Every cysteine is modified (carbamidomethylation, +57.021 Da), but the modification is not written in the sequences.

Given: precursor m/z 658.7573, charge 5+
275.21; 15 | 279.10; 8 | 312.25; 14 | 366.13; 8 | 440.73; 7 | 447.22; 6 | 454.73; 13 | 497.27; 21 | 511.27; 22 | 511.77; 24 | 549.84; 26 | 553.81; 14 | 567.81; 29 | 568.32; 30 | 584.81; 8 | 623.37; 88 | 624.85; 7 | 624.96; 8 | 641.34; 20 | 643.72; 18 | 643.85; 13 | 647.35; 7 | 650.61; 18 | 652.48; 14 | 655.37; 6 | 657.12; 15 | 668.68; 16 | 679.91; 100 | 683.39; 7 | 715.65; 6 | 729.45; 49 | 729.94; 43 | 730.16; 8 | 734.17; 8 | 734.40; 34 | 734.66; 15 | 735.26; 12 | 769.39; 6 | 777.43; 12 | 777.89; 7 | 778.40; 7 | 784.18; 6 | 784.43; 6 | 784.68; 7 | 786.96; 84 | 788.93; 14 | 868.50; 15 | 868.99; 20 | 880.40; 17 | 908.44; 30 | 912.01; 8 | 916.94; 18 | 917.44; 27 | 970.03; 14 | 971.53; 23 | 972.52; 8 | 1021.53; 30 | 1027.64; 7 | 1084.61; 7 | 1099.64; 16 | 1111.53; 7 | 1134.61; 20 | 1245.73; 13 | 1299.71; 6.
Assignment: HADKEDLVILFADSYDVLFASGPRELLKK
Certainty: probable
Other contenders: nothing close
Mods: none
Monoisotopic mass: 3288.7394 Da
Precursor error: +3.2 ppm
Explained intensity: 61%
Source protein: Procollagen-lysine,2-oxoglutarate 5-dioxygenase 1 (PLOD1, Q02809)
Taxon: Homo sapiens
Residues the ladder does not order: H1-V8, A12-D13, S21-L27
Identified fragments: y2+ 275.21 | YD internal 279.10 | DSY internal 366.13 | b8++ 454.73 | b9++ 511.27 | b9++ iso1 511.77 | y10++ 549.84 | b10++ 567.81 | b10++ iso1 568.32 | y11++ 623.37 | b11++ 641.34 | y12++ 679.91 | y13++ 729.45 | b14-NH3++ 769.39 | b14++ 777.89 | b14++ iso1 778.40 | y14++ 786.96 | y15++ 868.50 | y15++ iso1 868.99 | b8+ 908.44 | y16++ 912.01 | b16++ 916.94 | b16++ iso1 917.44 | b9+ 1021.53 | y9+ 1027.64 | b10+ 1134.61 | y11+ 1245.73

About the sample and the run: The analysed material came from Homo sapiens. Conditions of this sample: strain: U2OS; treatment: hydroxyurea; time: 24 h; extract: His10-SUMO-2 conjugate purification (denaturing). The digestion used trypsin. Peptide fragmentation: HCD.